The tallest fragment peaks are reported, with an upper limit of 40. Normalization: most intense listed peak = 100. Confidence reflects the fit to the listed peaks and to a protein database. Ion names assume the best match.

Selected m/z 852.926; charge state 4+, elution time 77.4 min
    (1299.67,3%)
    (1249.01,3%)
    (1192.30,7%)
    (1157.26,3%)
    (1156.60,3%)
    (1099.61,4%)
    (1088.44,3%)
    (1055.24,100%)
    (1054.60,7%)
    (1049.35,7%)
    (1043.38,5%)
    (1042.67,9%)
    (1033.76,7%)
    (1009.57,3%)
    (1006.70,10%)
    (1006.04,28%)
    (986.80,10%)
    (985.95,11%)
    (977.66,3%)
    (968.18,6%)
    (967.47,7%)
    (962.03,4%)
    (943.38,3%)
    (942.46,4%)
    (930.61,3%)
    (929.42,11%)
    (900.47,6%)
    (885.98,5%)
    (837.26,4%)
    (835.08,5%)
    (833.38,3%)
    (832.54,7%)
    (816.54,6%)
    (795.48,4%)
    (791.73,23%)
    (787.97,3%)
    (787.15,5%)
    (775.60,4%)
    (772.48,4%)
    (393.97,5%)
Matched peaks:
772.48,y13^2
885.98,y15^2
942.46,y16^2
985.95,y17^2
1042.67,y18^2
1156.60,y20^2
1192.30,y21^2
1249.01,y22^2
929.42,y25^3
1006.04,y27^3
1055.24,y28^3
Suggested sequence: FVM(ox)DDSTTLADLLSLNLHNFEDDVRGIVDK
Est. probability: 90%
Mods: oxidation on M3 | Elemental formula: C148H234N38O52S | Calculated monoisotopic mass: 3407.6555 Da | Cleavages seen: 11 of 29 | Order taken from the database: F1-V2, S6-T8, D11-L12, N16-L17, H18-K30

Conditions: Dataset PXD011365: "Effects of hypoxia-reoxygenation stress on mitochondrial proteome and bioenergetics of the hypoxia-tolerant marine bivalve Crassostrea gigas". Origin (species): Magallana gigas. Conditions of this sample: material: gill mitochondria. Protease used: trypsin. MS/MS fragmentation: CID. Low-resolution MS/MS; allow 0.5 m/z on fragment masses.